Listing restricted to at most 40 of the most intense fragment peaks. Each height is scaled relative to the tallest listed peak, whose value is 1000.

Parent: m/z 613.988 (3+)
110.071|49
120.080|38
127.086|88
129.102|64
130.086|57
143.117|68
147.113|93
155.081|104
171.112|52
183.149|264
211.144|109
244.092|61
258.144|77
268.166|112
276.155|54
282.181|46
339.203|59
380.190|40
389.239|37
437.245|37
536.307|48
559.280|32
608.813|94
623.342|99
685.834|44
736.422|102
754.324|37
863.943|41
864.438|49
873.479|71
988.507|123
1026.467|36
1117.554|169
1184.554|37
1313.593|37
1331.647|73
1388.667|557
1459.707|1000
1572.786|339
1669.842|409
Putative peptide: LGPLAGDVEDHLSFLEK
Conf.: near certain, 99%
Alternative assignments: none
PTMs: none; Theoretical neutral mass: 1838.9414 Da; Bond coverage: 16 of 16; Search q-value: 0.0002; Order taken from the database: none
Fragment annotation: 147.113 y1, 276.155 y2, 389.239 y3, 536.307 y4, 623.342 y5, 736.422 y6, 873.479 y7, 437.245 y7 2+, 988.507 y8, 1117.554 y9, 559.280 y9 2+, 608.813 y10 2+, 1331.647 y11, 1388.667 y12, 1459.707 y13, 1572.786 y14, 1669.842 y15, 863.943 y16 2+, 171.112 b2, 268.166 b3, 129.102 y1-H2O, 130.086 y1-NH3, 258.144 y2-H2O, 685.834 y12-H2O 2+, 143.117 a2, 127.086 int. GP-CO, 155.081 int. GP, 183.149 int. PL-CO, 211.144 int. PL, 244.092 int. AGD, 282.181 int. PLA, 339.203 int. GPLA, 110.071 H immonium, 120.080 F immonium, 864.438 y16 2+ 13C

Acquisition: Recorded for this sample: material: cells. The peptides come from proteins digested with trypsin. Data acquired on Orbitrap Fusion Lumos.